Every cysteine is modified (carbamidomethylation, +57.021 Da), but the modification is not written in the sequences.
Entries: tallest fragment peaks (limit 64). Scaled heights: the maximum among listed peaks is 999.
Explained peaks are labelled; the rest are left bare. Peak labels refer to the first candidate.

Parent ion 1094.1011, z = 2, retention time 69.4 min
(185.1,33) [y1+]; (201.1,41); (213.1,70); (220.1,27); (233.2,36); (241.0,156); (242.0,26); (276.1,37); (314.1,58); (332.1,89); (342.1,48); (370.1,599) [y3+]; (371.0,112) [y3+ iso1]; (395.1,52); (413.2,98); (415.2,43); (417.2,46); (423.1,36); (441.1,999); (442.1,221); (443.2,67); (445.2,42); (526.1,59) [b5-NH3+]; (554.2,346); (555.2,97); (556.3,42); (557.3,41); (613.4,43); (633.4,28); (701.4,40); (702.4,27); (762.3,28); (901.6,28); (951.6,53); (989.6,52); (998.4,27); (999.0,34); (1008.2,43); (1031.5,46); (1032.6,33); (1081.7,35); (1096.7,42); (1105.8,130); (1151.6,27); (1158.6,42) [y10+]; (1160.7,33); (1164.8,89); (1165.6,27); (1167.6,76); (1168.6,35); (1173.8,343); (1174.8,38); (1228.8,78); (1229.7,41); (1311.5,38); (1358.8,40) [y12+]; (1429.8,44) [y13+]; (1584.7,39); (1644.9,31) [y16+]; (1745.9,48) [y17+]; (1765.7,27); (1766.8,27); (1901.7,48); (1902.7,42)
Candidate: QVTITGSAASISLAQYLINAR[+10.0083]
Assignment confidence: 40%
Neutral mass: 2186.188 Da

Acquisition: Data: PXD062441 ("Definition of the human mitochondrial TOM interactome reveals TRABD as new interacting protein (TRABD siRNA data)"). The biological source of the sample is Homo sapiens. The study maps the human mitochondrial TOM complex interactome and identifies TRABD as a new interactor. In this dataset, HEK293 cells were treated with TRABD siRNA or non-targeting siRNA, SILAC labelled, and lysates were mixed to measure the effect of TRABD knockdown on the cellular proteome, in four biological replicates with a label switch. Recorded for this sample: strain: HEK293 Flp-In T-REx; material: whole cell lysate; medium: SILAC DMEM high glucose with 10% dialyzed FBS; time: 72 h after siRNA transfection; silac mix: TRABD siRNA versus non-targeting siRNA. The peptides come from proteins digested with trypsin. Note that the data were acquired on Orbitrap Ascend with HCD fragmentation. Fragment m/z values are accurate only to about 0.5.